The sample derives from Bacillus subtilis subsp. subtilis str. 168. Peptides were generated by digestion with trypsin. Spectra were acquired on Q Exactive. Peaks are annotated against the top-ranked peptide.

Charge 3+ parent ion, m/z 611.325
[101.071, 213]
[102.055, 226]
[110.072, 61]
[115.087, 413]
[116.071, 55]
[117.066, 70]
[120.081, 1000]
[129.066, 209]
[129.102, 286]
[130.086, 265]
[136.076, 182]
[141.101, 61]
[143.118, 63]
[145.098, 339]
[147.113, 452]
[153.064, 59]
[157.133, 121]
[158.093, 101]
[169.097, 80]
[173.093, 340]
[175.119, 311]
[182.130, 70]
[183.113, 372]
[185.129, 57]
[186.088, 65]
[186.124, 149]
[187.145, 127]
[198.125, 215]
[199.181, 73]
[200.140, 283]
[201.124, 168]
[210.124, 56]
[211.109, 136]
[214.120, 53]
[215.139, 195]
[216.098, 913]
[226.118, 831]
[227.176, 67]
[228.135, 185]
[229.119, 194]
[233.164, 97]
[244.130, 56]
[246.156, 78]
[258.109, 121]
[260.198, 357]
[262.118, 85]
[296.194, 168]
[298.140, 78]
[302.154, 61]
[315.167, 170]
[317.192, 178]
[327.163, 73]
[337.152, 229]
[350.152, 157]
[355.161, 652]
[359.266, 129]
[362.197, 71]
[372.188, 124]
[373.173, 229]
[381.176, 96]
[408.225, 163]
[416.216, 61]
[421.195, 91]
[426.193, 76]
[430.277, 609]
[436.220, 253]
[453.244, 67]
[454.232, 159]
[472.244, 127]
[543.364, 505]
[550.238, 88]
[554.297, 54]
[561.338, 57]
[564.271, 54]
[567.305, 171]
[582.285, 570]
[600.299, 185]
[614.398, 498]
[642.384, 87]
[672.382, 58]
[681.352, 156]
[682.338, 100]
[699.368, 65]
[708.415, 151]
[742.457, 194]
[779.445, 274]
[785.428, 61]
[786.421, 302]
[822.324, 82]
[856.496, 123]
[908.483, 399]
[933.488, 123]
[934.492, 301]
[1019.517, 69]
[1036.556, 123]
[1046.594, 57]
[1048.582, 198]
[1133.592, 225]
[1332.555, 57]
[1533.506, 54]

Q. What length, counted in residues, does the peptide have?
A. 17 residues.

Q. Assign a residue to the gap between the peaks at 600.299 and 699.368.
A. Observed difference: 99.069. Matching residue: valine (V). Residue mass: 99.068.

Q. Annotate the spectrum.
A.
mz,ion
147.11,y(1)
260.20,y(2)
359.27,y(3)
561.34,y(5)
708.42,y(6)
779.45,y(7)
908.48,y(8)
1036.56,y(9)
1133.59,y(10)
567.31,y(10)^2
681.35,y(12)^2
228.14,b(2)
372.19,b(4)
600.30,b(6)
699.37,b(7)
129.10,y(1)-18
130.09,y(1)-17
1019.52,y(9)-17
210.12,b(2)-18
211.11,b(2)-17
355.16,b(4)-17
453.24,b(5)-18
454.23,b(5)-17
582.29,b(6)-18
682.34,b(7)-17
101.07,a(1)
200.14,a(2)
226.12,internal VGS-18
244.13,internal VGS
302.15,internal MAV
350.15,internal AFM
373.17,internal GSVE
102.06,E immonium
120.08,F immonium

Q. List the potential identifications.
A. QVGSVEVPQEAFMAVLK
Est. probability: 98%

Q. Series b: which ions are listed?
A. b2, b4, b6 and b7.

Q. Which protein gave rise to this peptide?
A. Elongation factor 4 (lepA, P37949), residues 588 to 604.

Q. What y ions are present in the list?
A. y1, y2, y3, y5, y6, y7, y8, y9, y10 and y12.

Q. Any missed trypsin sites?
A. None present.